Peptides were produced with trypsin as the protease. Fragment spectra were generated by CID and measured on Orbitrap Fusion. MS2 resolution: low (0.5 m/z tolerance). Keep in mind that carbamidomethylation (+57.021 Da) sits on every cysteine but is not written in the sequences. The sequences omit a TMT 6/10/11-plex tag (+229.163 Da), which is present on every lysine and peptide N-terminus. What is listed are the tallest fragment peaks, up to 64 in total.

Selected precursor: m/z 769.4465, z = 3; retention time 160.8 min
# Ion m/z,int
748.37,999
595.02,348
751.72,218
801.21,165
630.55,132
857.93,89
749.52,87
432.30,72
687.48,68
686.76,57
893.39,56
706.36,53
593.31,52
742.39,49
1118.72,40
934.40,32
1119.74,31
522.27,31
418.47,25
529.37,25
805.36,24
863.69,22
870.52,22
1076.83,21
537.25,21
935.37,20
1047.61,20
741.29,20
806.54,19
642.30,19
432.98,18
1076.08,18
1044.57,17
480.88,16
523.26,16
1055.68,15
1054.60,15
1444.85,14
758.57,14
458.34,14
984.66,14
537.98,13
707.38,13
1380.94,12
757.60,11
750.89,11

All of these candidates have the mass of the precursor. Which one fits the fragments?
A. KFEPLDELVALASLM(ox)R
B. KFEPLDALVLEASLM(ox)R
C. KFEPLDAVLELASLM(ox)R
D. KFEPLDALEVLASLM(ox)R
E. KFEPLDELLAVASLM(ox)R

D, peptide KFEPLDALEVLASLM(ox)R. The b and y ion matches total 12 for A, 15 for B, 15 for C, 18 for D and 10 for E.

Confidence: almost certain, 99%
Marked peaks:
b6^2	595.02
b9^2	751.72
b10^2	801.21
b7^2	630.55
b11^2	857.93
b3^2	432.30
b12^2	893.39
y6	706.36
y5	593.31
b9-H2O^2	742.39
y10	1118.72
y8	934.40
y10 13C	1119.74
y4	522.27
y7	805.36
b3	863.69
b5^2	537.25
y8 13C	935.37
y9	1047.61
y6 13C	707.38